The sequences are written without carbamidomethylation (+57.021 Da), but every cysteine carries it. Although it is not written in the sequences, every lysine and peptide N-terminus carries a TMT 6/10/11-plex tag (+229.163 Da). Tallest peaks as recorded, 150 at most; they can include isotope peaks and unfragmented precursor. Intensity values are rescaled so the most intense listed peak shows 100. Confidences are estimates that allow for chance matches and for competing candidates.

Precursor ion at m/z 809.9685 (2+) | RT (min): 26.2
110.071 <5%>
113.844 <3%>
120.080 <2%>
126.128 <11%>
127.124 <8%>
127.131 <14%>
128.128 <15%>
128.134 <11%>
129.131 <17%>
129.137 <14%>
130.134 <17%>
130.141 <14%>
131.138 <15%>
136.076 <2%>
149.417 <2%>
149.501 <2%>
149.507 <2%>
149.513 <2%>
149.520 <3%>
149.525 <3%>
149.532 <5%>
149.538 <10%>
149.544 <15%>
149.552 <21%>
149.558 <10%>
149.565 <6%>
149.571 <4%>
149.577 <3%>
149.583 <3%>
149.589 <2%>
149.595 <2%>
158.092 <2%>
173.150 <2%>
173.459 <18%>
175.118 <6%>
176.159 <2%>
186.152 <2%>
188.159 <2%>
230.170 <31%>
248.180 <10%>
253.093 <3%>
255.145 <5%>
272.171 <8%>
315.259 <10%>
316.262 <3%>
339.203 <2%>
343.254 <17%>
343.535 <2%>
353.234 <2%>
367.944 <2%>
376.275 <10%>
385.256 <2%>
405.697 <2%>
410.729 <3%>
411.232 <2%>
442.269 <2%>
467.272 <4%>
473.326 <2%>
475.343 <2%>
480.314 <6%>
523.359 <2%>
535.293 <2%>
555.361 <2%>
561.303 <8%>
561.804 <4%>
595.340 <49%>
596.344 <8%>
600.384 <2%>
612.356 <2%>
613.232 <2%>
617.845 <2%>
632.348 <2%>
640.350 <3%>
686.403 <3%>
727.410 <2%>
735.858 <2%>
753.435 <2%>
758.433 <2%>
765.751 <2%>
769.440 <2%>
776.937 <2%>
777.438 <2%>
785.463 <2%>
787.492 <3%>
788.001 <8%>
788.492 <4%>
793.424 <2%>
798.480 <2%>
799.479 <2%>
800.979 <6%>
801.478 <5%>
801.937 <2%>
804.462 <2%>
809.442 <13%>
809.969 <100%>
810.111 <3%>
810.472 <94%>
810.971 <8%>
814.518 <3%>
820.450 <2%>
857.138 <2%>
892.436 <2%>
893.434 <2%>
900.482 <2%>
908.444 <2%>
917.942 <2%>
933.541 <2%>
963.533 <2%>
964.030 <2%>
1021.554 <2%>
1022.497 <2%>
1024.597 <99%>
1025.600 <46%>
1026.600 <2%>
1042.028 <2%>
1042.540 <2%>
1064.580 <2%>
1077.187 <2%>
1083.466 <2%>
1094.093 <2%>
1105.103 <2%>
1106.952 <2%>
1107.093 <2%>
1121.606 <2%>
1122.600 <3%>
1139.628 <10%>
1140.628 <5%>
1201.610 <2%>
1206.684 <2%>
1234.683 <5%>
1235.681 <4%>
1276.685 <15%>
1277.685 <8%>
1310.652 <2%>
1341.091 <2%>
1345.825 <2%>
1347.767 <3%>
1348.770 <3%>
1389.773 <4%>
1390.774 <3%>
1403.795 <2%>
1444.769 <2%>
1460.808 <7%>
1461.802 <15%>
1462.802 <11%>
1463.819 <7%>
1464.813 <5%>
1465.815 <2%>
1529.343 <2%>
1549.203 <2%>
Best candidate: LHDPQLMGIIPR (confidence 0.99)
Mods: only the fixed ones
Theoretical neutral mass: 1617.9228 Da
Mass error: -0.2 ppm
Labelled peaks:
175.118	y1
272.171	y2
385.256	y3
555.361	y5
686.403	y6
799.479	y7
1024.597	y9
1139.628	y10
1276.685	y11
343.254	b1
480.314	b2
595.340	b3
820.450	b5
933.541	b6
467.272	b6^2
1064.580	b7
1121.606	b8
561.303	b8^2
1234.683	b9
617.845	b9^2
1347.767	b10
158.092	y1-NH3
255.145	y2-NH3
1122.600	y10-NH3
315.259	a1
1206.684	a9
809.969	prec^2
253.093	internal-HD
339.203	internal-PQL
640.350	internal-PQLMGI
110.071	immonium H
230.170	whole tag
126.128	reporter
127.124	reporter
127.131	reporter
128.128	reporter
128.134	reporter
129.131	reporter
129.137	reporter
130.134	reporter
130.141	reporter
131.138	reporter
316.262	a1 isotope
561.804	b8^2 isotope
596.344	b3 isotope
810.472	prec^2 isotope
810.971	prec^2 2nd isotope
1025.600	y9 isotope
1026.600	y9 2nd isotope
1140.628	y10 isotope
1235.681	b9 isotope
1277.685	y11 isotope
1348.770	b10 isotope

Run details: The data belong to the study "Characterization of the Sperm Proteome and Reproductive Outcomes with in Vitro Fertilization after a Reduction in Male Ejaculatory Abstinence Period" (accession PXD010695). Species: Homo sapiens. Recorded for this sample: material: sperm from semen; clinical group: normal. Proteins were digested with trypsin. Fragmentation by HCD; spectra measured on Orbitrap Fusion.